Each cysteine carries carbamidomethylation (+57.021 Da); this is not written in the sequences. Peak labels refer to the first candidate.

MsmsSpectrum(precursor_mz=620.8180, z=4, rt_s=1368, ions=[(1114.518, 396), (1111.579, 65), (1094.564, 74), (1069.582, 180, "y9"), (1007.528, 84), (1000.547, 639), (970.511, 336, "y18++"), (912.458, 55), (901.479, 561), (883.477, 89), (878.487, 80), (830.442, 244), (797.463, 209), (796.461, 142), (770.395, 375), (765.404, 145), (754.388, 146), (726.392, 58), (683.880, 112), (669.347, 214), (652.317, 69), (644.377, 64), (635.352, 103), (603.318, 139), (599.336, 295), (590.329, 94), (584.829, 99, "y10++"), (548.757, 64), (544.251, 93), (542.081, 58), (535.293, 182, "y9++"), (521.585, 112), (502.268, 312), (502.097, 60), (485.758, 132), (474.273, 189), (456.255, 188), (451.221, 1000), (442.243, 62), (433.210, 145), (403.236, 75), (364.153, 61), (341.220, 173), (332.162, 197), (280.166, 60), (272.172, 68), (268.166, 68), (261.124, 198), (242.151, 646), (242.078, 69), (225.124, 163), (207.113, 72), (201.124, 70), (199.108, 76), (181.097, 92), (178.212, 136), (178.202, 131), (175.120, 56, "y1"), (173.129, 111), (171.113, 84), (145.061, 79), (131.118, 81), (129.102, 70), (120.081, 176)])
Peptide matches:
  GEPIGSATDIWGAGVLTYIM[Oxidation]LSGR (toss-up)
Neutral mass: 2479.243 Da

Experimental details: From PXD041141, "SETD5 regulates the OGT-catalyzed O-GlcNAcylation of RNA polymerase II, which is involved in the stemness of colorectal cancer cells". Derived from Homo sapiens. Anti-FLAG immunoprecipitation of SETD5, SDS-PAGE band excision, in-gel tryptic digestion; nanoLC C18 on an Orbitrap Fusion Lumos with HCD and oxonium-ion-triggered EThcD, data-dependent acquisition. The sample was digested using trypsin. Spectra were recorded on Orbitrap Fusion Lumos using HCD fragmentation.